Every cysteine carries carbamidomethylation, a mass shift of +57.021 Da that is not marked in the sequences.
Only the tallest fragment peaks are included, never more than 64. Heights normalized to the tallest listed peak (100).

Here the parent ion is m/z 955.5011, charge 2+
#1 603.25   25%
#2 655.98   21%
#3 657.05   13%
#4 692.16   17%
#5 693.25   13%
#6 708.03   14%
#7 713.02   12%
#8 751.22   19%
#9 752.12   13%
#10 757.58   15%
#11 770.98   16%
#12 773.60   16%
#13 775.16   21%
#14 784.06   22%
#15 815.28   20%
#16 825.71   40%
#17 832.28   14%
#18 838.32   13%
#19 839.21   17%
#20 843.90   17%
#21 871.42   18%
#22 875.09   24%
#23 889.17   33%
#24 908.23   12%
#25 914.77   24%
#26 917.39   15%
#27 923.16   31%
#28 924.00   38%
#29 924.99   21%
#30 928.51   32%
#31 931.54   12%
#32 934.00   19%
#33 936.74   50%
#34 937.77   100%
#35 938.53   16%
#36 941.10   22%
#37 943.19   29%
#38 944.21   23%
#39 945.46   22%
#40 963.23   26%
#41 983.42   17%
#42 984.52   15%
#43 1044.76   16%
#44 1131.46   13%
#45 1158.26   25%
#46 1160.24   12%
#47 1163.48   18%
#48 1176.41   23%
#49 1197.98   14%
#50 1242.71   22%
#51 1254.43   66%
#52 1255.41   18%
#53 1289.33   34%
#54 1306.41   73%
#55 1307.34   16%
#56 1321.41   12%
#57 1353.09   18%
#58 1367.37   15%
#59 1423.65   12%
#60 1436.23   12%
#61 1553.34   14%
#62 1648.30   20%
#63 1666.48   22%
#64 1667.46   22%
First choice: (ac)-M(ox)EHSLGLTSPLESILPK [90%]
Modified residues: acetylation on the N-terminus and oxidation on M1
Formula: C84H140N20O28S
Theoretical neutral mass: 1908.9867 Da
Protein match: Cytosol aminopeptidase domain-containing protein (KP509_25G052500, A0A8T2RS95)
Organism: Ceratopteris richardii
Measured neutral mass: 1908.988 Da
Identified fragments:
y9: 983.42
y12: 1254.43
y12 13C: 1255.41

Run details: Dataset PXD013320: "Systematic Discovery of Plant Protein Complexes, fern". The sample is from Ceratopteris richardii. Conditions of this sample: run type: fraction series; material: frond extract; extract: native extract, size exclusion chromatography. Digestion protease: trypsin. The experiment used Orbitrap Fusion as its mass spectrometer. Expect fragment mass errors of up to 0.5 m/z.